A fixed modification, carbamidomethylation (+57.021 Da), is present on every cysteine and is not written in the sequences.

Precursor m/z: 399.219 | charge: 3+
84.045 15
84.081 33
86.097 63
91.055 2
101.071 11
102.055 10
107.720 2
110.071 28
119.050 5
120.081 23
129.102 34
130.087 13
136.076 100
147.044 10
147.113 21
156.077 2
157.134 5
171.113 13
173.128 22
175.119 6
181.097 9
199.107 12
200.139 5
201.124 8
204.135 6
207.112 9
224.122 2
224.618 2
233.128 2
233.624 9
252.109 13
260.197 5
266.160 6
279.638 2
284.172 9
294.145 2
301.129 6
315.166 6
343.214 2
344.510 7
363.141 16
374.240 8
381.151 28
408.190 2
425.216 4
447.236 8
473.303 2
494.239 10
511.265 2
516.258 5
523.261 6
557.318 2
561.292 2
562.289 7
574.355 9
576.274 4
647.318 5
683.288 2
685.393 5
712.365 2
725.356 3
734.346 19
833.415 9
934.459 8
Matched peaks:
84.045 → imm. E-H2O
84.081 → imm. K-NH3
86.097 → imm. L/I
101.071 → imm. Q
102.055 → imm. E
110.071 → imm. H
129.102 → y(1)-H2O
130.087 → y(1)-NH3
147.113 → y(1)
252.109 → b(2)
260.197 → y(2)
315.166 → internal TVN
363.141 → b(3)-H2O
374.240 → y(3)
381.151 → b(3)
473.303 → y(4)
494.239 → b(4)
574.355 → y(5)
685.393 → y(6)-NH3
Suggested sequence: HNEIQTVNIK (confidence 0.99)
Molecular formula: C51H86N16O17; Bonds covered: 8 of 9; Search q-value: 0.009; Observed mass: 1194.635 Da

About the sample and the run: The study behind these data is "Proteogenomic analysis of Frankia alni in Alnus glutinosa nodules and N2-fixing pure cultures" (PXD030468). Conditions of this sample: organism: Frankia alni; strain: ACN14a. The peptides come from proteins digested with trypsin. MS instrument: Q Exactive HF.